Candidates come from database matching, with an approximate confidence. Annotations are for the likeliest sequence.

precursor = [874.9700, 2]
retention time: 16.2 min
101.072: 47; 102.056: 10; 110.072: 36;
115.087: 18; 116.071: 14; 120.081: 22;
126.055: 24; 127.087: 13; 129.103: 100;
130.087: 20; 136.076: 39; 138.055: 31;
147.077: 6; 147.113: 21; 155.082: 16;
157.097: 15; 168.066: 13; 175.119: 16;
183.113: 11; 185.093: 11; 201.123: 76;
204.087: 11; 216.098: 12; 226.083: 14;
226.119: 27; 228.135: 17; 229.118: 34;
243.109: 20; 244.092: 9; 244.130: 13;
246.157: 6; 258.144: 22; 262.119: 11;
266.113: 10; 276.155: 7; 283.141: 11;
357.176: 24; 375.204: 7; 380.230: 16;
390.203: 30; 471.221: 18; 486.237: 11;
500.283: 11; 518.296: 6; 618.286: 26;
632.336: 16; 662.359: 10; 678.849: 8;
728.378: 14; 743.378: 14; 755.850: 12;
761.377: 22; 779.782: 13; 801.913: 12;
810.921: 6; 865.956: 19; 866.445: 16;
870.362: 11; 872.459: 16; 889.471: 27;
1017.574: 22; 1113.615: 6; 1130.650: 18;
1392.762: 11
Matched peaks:
147.113,y1+ +K
276.155,y2+ +E
390.203,y3+ +N
518.296,y4+ +K
632.336,y5+ +N
761.377,y6+ +E
889.471,y7+ +K
1017.574,y8+ +K
1130.650,y9+ +L
229.118,b2+ +DL
357.176,b3+ +Q
471.221,b4+ +N
618.286,b5+ +F
129.103,y1-H2O+
130.087,y1-NH3+
258.144,y2-H2O+
500.283,y4-H2O+
743.378,y6-H2O+
872.459,y7-NH3+
1113.615,y9-NH3+
728.378,b12-NH3++
201.123,a2+
865.956,precursor-NH3++
216.098,EN-CO internal
226.083,EN-H2O internal
243.109,QN internal
244.092,EN internal
262.119,NF internal
375.204,NFL internal
101.072,imm(Q)
102.056,imm(E)
120.081,imm(F)
Assignment: DLQNFLKKENKNEK picked at isotope +1, 0.90
Modified residues: none
Molecular formula: C76H126N22O25
Calculated monoisotopic mass: 1746.9264 Da
Explained intensity: 60%
Neutral mass: 1747.925 Da (M+1 peak)
Order not shown by the fragments: D1-L2

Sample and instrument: This one is from Homo sapiens. Recorded for this sample: material: peripheral blood mononuclear cells; treatment: inflammatory stimulation plus dexamethasone; extract: cytoplasmic proteins. Protease: trypsin. The fragmentation method was HCD.